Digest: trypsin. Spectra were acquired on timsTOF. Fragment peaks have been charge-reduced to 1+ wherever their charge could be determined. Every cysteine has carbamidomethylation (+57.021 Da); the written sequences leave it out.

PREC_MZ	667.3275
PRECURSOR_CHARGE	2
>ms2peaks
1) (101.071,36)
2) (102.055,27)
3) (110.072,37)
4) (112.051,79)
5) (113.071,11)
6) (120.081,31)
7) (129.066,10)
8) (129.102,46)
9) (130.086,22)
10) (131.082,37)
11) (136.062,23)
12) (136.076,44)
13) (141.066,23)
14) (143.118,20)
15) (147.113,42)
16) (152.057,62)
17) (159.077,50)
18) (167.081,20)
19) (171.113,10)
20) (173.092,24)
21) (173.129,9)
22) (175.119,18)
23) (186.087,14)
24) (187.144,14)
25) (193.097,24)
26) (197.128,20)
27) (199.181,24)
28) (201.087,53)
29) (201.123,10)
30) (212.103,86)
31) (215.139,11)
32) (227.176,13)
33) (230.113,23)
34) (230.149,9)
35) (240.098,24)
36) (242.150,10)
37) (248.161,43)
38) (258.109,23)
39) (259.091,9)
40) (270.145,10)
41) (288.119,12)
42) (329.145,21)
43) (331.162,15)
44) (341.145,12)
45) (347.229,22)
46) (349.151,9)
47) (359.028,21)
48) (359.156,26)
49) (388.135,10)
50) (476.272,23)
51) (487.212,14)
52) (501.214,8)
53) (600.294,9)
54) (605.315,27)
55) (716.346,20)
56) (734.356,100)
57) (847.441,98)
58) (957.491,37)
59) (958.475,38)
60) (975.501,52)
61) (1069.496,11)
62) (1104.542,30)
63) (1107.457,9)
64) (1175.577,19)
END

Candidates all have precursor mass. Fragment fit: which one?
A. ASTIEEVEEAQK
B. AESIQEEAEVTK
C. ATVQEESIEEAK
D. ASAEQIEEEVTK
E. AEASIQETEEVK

The peptide is ASAEQIEEEVTK (D).

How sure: 99%
Marked peaks:
- y1, 147.113
- y2, 248.161
- y3, 347.229
- y4, 476.272
- y5, 605.315
- y6, 734.356
- y7, 847.441
- y8, 975.501
- y9, 1104.542
- y10, 1175.577
- b2, 159.077
- b3, 230.113
- b4, 359.156
- b5, 487.212
- b6, 600.294
- y1-H2O, 129.102
- y1-NH3, 130.086
- y2-H2O, 230.149
- y6-H2O, 716.346
- y8-H2O, 957.491
- y8-NH3, 958.475
- b2-H2O, 141.066
- b3-H2O, 212.103
- b4-H2O, 341.145
- a2, 131.082
- a4, 331.162
- internal AE-CO, 173.092
- internal VT-CO, 173.129
- internal AE, 201.087
- internal VT, 201.123
- internal EQ-H2O, 240.098
- internal QI, 242.150
- internal EQ, 258.109
- internal EE, 259.091
- internal SAE, 288.119
- internal AEQ, 329.145
- internal EEE, 388.135
- immonium Q, 101.071
- immonium E, 102.055